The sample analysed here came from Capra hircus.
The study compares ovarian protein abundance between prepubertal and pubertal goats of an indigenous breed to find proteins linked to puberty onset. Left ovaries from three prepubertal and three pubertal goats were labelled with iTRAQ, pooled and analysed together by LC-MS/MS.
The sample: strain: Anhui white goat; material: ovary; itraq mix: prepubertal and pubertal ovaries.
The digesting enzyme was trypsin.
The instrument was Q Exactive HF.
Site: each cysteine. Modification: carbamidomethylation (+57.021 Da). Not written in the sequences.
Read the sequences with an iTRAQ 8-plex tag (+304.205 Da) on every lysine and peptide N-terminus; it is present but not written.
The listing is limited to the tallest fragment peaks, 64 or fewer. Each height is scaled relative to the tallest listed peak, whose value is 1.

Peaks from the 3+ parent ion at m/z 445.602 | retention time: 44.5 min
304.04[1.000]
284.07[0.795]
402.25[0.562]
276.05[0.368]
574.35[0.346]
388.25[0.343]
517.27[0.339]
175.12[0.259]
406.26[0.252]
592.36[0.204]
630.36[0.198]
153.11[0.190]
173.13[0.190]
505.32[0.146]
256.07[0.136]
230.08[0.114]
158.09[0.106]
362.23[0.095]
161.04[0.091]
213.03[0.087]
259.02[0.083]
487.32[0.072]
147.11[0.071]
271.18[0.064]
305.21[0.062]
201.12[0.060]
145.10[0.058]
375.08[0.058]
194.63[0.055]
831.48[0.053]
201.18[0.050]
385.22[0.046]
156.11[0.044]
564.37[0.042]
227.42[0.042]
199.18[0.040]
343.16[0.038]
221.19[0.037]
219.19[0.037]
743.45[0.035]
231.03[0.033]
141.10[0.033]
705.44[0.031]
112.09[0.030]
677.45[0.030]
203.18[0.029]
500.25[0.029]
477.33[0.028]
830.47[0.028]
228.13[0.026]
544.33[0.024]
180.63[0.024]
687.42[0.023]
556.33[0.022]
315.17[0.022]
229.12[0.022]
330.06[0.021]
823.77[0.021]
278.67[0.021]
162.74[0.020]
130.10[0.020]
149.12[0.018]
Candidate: TVSLLDGGLR
Confidence in the match: 99%
PTMs: only the fixed ones
Monoisotopic mass: 1333.7872 Da
Matched intensity: 42%
Cleavages seen: 7 of 9
Measured neutral mass: 1333.784 Da
Residues the ladder does not order: G7-L9
Explained peaks: Imm-R-NH3 at 112.09, y1-NH3 at 158.09, y1 at 175.12, GGL internal at 228.13, DGG internal at 230.08, y2-NH3 at 271.18, tag ion at 305.21, LDGG internal at 343.16, y4-NH3 at 385.22, y4 at 402.25, b1 at 406.26, a2 at 477.33, b2-H2O at 487.32, y5-NH3 at 500.25, b2 at 505.32, y5 at 517.27, a3 at 564.37, b3-H2O at 574.35, b3 at 592.36, y6 at 630.36, a4 at 677.45, b4 at 705.44, y7 at 743.45, y8 at 830.47